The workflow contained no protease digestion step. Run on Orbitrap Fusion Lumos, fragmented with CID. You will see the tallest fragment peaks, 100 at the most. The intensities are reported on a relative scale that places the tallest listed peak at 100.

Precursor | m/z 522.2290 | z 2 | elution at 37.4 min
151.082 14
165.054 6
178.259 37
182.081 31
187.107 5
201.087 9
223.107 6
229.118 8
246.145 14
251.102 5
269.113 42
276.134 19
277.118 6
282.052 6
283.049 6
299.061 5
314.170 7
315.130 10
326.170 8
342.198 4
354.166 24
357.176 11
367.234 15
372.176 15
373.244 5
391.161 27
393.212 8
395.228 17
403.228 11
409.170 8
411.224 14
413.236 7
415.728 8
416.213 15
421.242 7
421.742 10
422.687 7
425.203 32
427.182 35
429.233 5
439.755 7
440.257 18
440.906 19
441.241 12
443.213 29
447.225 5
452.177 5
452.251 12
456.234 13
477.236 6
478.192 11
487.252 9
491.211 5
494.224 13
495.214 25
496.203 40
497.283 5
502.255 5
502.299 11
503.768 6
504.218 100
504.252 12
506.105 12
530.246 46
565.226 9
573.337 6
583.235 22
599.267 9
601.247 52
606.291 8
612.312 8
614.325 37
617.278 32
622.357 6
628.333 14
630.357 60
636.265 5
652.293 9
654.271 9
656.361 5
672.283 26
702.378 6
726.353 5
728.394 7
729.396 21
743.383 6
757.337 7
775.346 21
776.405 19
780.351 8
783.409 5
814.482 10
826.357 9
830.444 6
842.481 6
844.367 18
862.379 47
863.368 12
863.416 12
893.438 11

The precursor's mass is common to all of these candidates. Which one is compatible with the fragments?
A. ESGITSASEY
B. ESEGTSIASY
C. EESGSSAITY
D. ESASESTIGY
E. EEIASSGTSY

Choice E (EEIASSGTSY).

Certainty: 99%
Peak annotations: y1 at 182.08; y2-H2O at 251.10; y2 at 269.11; internal EIA at 314.17; b3-H2O at 354.17; b3 at 372.18; y4-H2O at 409.17; b4-H2O at 425.20; y4 at 427.18; b4 at 443.21; y5-H2O at 496.20; b5 at 530.25; y6-H2O at 583.24; b6-H2O at 599.27; y6 at 601.25; b6 at 617.28; y7-H2O at 654.27; y7 at 672.28; b8-H2O at 757.34; b8 at 775.35; b9-H2O at 844.37; b9 at 862.38